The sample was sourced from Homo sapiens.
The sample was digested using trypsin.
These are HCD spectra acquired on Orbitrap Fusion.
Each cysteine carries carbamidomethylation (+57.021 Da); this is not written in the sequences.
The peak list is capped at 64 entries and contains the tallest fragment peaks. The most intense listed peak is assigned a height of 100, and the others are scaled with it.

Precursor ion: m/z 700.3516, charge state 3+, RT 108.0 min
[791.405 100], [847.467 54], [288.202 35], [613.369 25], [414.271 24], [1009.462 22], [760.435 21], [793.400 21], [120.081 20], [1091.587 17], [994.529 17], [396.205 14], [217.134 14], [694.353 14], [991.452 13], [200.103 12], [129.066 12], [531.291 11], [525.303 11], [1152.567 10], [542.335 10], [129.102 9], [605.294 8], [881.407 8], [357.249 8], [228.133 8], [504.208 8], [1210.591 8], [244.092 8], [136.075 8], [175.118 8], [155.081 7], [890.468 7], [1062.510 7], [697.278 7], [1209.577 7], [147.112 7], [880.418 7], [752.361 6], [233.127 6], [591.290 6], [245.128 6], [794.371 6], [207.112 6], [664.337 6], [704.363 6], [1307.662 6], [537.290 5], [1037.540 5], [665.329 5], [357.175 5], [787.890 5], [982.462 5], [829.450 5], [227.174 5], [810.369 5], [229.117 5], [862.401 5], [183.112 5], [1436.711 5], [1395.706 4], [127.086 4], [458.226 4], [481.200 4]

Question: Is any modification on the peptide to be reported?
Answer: Modifications to report: none.

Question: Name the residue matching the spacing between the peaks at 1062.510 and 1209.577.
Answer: The step is 147.067; phenylalanine (F) has residue mass 147.068 and matches it.

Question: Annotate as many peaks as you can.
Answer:
120.08 imm(F)
136.08 imm(Y)
175.12 y1
228.13 b2
288.20 y2
357.18 b3
396.21 y6++
458.23 b4
504.21 PYQD internal
531.29 y4
605.29 b5
694.35 y5
704.36 b6
791.41 y6
890.47 y7
1037.54 y8
1062.51 b9
1152.57 y9
1209.58 b10
1210.59 b10 iso1
1395.71 y11

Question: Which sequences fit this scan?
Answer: INETFVDKDFVPYQDIR (0.99)
Probably mixed in: GAALDVHESEPFSFAQGPLK (3+), giving b2 129.07, y1 147.11, b3 200.10, y3 357.25, y4 414.27, y6 613.37, b7 664.34, y7 760.44, y8 847.47, b9 880.42, y9 994.53, b10 1009.46, y10 1091.59, y12 1307.66, y13 1436.71